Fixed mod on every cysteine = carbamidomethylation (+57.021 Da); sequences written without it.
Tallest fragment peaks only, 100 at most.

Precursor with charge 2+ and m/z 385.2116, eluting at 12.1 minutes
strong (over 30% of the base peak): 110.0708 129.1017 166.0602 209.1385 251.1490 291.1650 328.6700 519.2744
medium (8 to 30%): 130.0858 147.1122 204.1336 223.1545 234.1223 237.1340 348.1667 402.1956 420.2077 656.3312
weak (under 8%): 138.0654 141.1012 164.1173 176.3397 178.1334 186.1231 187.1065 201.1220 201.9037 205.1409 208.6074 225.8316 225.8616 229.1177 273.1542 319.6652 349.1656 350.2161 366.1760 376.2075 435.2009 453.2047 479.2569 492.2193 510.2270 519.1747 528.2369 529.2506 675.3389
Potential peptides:
1. IHVESGK	firm, 99%
Error: -5.7 ppm | Backbone bonds with an ion: 6 of 6 | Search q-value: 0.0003 | Measured neutral mass: 768.409 Da
Fragment ions:
mz,ion
110.0708,imm. H
129.1017,y1-H2O
130.0858,y1-NH3
147.1122,y1
186.1231,y2-H2O
187.1065,y2-NH3
201.1220,VE-CO internal
204.1336,y2
209.1385,HV-CO internal
223.1545,a2
229.1177,VE internal
237.1340,HV internal
251.1490,b2
273.1542,y3-H2O
291.1650,y3
319.6652,y6-H2O++
328.6700,y6++
348.1667,HVE-H2O internal
350.2161,b3
366.1760,HVE internal
376.2075,precursor-H2O++
402.1956,y4-H2O
420.2077,y4
453.2047,HVES internal
479.2569,b4
519.2744,y5
656.3312,y6

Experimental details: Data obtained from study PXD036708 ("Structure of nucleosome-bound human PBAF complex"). The sample derives from Homo sapiens. Experimental condition: strain: Expi293F; material: purified recombinant PBAF complex bound to acetylated nucleosome; treatment: DSS cross-linking with ADP-BeF3. Proteins were cut into peptides with trypsin. Instrument = Q Exactive; fragmentation = HCD.